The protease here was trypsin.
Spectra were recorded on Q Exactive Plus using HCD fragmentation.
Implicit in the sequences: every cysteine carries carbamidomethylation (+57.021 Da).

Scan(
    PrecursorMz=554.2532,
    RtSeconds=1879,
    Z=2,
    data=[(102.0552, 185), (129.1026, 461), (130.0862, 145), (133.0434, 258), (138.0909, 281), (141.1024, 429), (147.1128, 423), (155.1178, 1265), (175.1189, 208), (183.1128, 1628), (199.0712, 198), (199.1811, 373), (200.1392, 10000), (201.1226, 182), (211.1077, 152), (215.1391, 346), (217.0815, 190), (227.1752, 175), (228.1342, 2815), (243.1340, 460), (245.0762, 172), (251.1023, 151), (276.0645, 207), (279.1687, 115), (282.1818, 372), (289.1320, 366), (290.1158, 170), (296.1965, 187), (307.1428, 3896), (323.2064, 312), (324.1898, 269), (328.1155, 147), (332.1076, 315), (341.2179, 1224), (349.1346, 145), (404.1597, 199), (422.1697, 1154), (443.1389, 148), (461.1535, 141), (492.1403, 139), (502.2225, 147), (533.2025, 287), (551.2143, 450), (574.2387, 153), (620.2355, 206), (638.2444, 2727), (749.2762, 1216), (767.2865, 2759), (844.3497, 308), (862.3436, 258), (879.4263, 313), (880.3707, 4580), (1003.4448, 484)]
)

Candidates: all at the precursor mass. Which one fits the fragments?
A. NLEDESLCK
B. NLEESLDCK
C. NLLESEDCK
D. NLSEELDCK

Result: C, NLLESEDCK. The counts of b and y ions that match are 4 for A, 5 for B, 9 for C and 5 for D.

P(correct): 99%
Fragment ions:
y1 147.1128
y2 307.1428
y3 422.1697
y4 551.2143
y5 638.2444
y6 767.2865
y7 880.3707
b2 228.1342
b3 341.2179
y1-H2O 129.1026
y1-NH3 130.0862
y2-H2O 289.1320
y2-NH3 290.1158
y3-H2O 404.1597
y4-H2O 533.2025
y5-H2O 620.2355
y6-H2O 749.2762
b2-NH3 211.1077
b3-H2O 323.2064
b3-NH3 324.1898
a2 200.1392
int ES-H2O 199.0712
int LL-CO 199.1811
int LE-CO 215.1391
int ES 217.0815
int LL 227.1752
int LE 243.1340
int ED 245.0762
int DC 276.0645
int SED 332.1076
int ESED 461.1535
int SEDC 492.1403
E immonium 102.0552
C(cam) immonium 133.0434